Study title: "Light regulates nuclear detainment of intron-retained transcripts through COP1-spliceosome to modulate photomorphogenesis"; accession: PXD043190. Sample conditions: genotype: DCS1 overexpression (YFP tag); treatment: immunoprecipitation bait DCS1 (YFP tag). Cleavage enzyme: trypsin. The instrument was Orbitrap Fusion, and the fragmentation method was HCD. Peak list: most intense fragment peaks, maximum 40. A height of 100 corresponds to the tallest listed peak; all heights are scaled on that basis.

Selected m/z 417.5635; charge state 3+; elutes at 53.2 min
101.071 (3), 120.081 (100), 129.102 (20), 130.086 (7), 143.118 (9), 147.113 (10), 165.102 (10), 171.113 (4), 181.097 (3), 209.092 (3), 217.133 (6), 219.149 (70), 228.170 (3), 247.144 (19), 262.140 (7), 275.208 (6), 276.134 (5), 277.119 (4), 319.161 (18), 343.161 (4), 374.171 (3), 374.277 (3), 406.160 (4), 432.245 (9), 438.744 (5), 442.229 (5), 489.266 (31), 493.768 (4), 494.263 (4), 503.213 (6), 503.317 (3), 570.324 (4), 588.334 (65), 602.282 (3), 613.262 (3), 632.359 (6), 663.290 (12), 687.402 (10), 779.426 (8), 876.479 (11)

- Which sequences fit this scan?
  VFQPFEEVKK (99%)

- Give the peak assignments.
  101.07 → imm. Q
120.08 → imm. F
129.10 → y1-H2O+
130.09 → y1-NH3+
147.11 → y1+
219.15 → a2+
228.17 → int VK
247.14 → b2+
275.21 → y2+
276.13 → int FQ
277.12 → int FE
374.17 → int PFE
374.28 → y3+
406.16 → int FEE
438.74 → y7++
493.77 → y8-H2O++
494.26 → y8-NH3++
503.21 → int PFEE
503.32 → y4+
602.28 → int PFEEV
632.36 → y5+
779.43 → y6+
876.48 → y7+

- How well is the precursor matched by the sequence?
  Calculation gives m/z 417.5642, hence an error of -1.6 ppm.

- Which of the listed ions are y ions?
  y1, y2, y3, y4, y5, y6 and y7.